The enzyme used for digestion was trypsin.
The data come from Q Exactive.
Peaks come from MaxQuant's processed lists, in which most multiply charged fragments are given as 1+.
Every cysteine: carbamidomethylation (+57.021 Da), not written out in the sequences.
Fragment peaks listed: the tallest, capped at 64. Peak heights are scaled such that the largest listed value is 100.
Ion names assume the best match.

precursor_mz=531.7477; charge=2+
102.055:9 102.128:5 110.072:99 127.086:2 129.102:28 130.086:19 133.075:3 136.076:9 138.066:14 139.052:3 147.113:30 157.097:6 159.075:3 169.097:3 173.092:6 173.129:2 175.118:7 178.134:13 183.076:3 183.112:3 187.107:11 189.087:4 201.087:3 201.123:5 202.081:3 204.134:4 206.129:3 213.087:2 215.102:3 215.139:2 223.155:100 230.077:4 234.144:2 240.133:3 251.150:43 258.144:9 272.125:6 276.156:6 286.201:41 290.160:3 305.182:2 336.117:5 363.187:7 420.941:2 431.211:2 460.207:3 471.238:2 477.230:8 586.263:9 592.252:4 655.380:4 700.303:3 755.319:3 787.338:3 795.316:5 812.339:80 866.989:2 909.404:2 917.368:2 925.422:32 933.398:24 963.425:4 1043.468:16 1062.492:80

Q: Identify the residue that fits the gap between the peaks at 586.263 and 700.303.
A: Taking the difference yields 114.040, in agreement with asparagine (N), residue mass 114.043.

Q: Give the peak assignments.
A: 147.11 is y1 | 276.16 is y2 | 363.19 is y3 | 477.23 is y4 | 592.25 is y5 | 755.32 is y6 | 812.34 is y7 | 925.42 is y8 | 251.15 is b2 | 471.24 is b4 | 586.26 is b5 | 700.30 is b6 | 787.34 is b7 | 129.10 is y1-H2O | 130.09 is y1-NH3 | 258.14 is y2-H2O | 460.21 is y4-NH3 | 795.32 is y7-NH3 | 290.16 is b3-H2O | 223.16 is a2 | 1062.49 is p | 202.08 is internal-NS | 230.08 is internal-DN | 336.12 is internal-GYD | 102.06 is imm. E | 110.07 is imm. H | 136.08 is imm. Y

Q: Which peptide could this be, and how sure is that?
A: HIGYDNSEK (99%)

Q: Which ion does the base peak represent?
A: The ion at m/z 223.155 is a2, corresponding to the first 2 residues (HI), charge 1+, minus CO.

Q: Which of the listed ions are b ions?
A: b2, b4, b5, b6 and b7.